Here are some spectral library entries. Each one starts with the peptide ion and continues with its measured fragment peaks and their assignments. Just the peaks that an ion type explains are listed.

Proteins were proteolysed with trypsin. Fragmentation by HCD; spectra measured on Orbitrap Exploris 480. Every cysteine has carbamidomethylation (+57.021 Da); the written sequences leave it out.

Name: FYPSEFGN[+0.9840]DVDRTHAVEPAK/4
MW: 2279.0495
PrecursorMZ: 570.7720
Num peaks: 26
102.055 29 Imm-E
110.071 13 Imm-H
120.081 100 Imm-F
129.103 74 y1-H2O
130.087 15 y1-NH3
136.076 78 Imm-Y
147.113 27 y1
201.124 19 y2-NH3
283.144 84 a2
296.125 9 int PSE-H2O
311.139 13 b2
314.134 10 int PSE
315.203 27 y3
493.238 36 y18^4
493.488 35 y18^4+i
562.292 9 y10^2
566.260 9 prec-H2O^4
611.834 7 y11^2
657.315 72 y18^3
669.349 10 y12^2
711.665 7 y19^3
755.371 23 y14^2
828.898 35 y15^2
884.427 6 y16-H2O^2
893.425 18 y16^2
936.942 43 y17^2
Conf.: highly likely, 95%